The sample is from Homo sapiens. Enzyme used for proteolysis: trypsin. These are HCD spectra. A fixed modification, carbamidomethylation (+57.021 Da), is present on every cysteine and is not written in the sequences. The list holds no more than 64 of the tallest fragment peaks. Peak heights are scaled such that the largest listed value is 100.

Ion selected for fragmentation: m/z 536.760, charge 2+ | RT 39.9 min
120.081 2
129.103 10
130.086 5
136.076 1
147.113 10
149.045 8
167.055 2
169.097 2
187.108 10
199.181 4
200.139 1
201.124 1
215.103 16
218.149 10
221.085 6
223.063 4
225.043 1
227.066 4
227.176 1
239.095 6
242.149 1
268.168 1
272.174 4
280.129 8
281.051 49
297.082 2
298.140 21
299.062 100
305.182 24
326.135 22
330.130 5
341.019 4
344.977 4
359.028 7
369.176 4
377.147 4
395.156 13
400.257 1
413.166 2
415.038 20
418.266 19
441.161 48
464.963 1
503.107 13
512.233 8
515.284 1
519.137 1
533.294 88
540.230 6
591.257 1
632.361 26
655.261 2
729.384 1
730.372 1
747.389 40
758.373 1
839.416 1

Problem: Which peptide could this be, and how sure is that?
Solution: [-17.0265]-QDVDVDLSAK
Reliability: near certain, 99%

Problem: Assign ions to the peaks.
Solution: 129.10: y1-H2O, 130.09: y1-NH3, 147.11: y1, 187.11: DV-CO internal, 200.14: y2-H2O, 201.12: y2-NH3, 215.10: DV internal, 218.15: y2, 227.07: b2, 298.14: a3, 305.18: y3, 326.14: b3, 330.13: DVD internal, 400.26: y4-H2O, 413.17: a4, 418.27: y4, 441.16: b4, 512.23: a5, 515.28: y5-H2O, 533.29: y5, 540.23: b5, 632.36: y6, 655.26: b6, 729.38: y7-H2O, 747.39: y7

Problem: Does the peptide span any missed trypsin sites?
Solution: None present.

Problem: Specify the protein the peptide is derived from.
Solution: Protocadherin alpha-3 (PCDHA3, Q9Y5H8), residues 789 to 798.